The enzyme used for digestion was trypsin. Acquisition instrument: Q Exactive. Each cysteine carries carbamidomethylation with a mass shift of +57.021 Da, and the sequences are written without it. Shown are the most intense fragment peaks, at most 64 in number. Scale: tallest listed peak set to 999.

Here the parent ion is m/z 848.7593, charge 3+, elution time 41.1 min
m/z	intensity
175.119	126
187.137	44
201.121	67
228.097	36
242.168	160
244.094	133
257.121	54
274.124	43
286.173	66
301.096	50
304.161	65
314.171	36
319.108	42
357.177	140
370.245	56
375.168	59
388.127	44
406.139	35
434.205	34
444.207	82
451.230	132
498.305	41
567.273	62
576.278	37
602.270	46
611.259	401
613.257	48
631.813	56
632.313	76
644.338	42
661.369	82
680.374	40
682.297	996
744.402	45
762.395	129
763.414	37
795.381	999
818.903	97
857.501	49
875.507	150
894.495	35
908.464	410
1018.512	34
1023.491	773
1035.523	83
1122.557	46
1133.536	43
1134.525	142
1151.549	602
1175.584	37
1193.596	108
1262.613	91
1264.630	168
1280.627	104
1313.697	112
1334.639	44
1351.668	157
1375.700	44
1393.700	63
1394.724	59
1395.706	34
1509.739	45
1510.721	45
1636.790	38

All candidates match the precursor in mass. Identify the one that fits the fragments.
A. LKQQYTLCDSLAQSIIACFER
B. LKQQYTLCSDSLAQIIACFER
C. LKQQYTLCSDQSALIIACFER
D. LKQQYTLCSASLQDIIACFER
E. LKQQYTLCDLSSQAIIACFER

Candidate D: LKQQYTLCSASLQDIIACFER.

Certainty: 99%
Identified fragments: 175.119: y1, 201.121: internal SL, 244.094: internal QD, 274.124: internal LC, 301.096: internal CSA-H2O, 304.161: y2, 319.108: internal CSA, 357.177: internal LQD, 370.245: b3, 375.168: internal TLC, 406.139: internal CSAS, 434.205: y3-NH3, 444.207: internal SLQD, 451.230: y3, 498.305: b4, 567.273: y9-H2O++, 576.278: y9++, 611.259: y4, 631.813: b11-H2O++, 632.313: b11-H2O++ M+1, 644.338: b5-NH3, 661.369: b5, 682.297: y5, 744.402: b6-H2O, 795.381: y6, 818.903: b14++, 908.464: y7, 1023.491: y8, 1035.523: b8, 1122.557: b9, 1133.536: y9-H2O, 1134.525: y9-NH3, 1151.549: y9, 1175.584: b10-H2O, 1193.596: b10, 1262.613: b11-H2O, 1264.630: y10, 1280.627: b11, 1334.639: y11-NH3, 1351.668: y11, 1375.700: b12-H2O, 1393.700: b12, 1509.739: y13, 1636.790: b14